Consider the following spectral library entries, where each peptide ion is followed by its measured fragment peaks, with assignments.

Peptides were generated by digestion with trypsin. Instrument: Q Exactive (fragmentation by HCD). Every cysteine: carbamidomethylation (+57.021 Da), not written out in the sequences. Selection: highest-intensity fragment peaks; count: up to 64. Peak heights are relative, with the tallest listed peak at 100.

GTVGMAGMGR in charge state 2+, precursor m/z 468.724
pk 69.172 5
pk 70.065 15
pk 72.081 100 "immonium V"
pk 72.807 5
pk 84.081 31
pk 86.060 6
pk 86.096 32
pk 104.053 19 "immonium M"
pk 113.071 13
pk 120.081 21
pk 129.102 21
pk 130.086 10
pk 131.081 13 "a2"
pk 133.777 6
pk 136.076 8
pk 147.113 16
pk 158.092 8 "y1-NH3"
pk 159.076 12 "b2"
pk 189.070 7 "int. GM"
pk 234.405 6
pk 240.134 12 "b3-H2O"
pk 259.909 5
pk 262.956 9
pk 269.158 5
pk 346.153 9 "y3-NH3"
pk 350.947 8
pk 356.940 7
pk 408.929 6
pk 420.202 23 "y4"
pk 449.947 10
pk 450.942 19
pk 491.239 50 "y5"
pk 545.941 6
pk 622.279 13 "y6"
pk 659.431 6
pk 679.303 47 "y7"
pk 835.060 6
Estimated confidence: firm, 99%